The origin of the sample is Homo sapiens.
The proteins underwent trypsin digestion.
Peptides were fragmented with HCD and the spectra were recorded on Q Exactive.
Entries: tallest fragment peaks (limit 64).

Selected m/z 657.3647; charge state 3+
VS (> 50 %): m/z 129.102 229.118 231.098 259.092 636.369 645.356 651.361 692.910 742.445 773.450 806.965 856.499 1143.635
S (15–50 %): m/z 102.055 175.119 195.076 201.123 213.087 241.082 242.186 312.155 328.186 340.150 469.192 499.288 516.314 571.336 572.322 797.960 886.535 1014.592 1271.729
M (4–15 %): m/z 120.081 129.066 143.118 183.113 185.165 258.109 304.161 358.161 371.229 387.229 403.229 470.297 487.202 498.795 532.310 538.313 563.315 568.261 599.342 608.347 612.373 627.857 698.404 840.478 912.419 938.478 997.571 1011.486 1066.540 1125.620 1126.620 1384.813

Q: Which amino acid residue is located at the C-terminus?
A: Arginine, R.

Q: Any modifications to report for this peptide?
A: Modifications to report: none.

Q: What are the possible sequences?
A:
#1 EEVEVLKEQIKELVER (confidence 0.99)

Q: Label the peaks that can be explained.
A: 692.910 -> y11^2 | 806.965 -> y13^2 | 645.356 -> y5 | 636.369 -> y10^2 | 259.092 -> b2 | 773.450 -> y6 | 742.445 -> y12^2 | 856.499 -> y14^2 | 1143.635 -> y9 | 231.098 -> a2 | 229.118 -> internal EV | 651.361 -> precursor-H2O^3 | 340.150 -> b3-H2O | 175.119 -> y1 | 1014.592 -> y8 | 241.082 -> b2-H2O | 797.960 -> y13-H2O^2 | 516.314 -> y4 | 886.535 -> y7 | 469.192 -> b4-H2O | 102.055 -> a1 | 201.123 -> internal EV-CO | 1271.729 -> y10 | 328.186 -> internal VEV | 572.322 -> y9^2 | 499.288 -> y4-NH3 | 242.186 -> internal LK | 571.336 -> y14^3 | 403.229 -> y3 | 358.161 -> b3 | 487.202 -> b4 | 563.315 -> y9-H2O^2 | 538.313 -> y13^3 | 387.229 -> y6^2 | 627.857 -> y10-NH3^2 | 568.261 -> b5-H2O | 1066.540 -> b9-H2O | 1384.813 -> y11 | 304.161 -> y2 | 258.109 -> internal EQ | 938.478 -> b8-H2O | 1126.620 -> y9-H2O isotope | 997.571 -> y8-NH3 | 371.229 -> internal LKE | 470.297 -> internal EVLK | 498.795 -> y8-H2O^2 | 1125.620 -> y9-H2O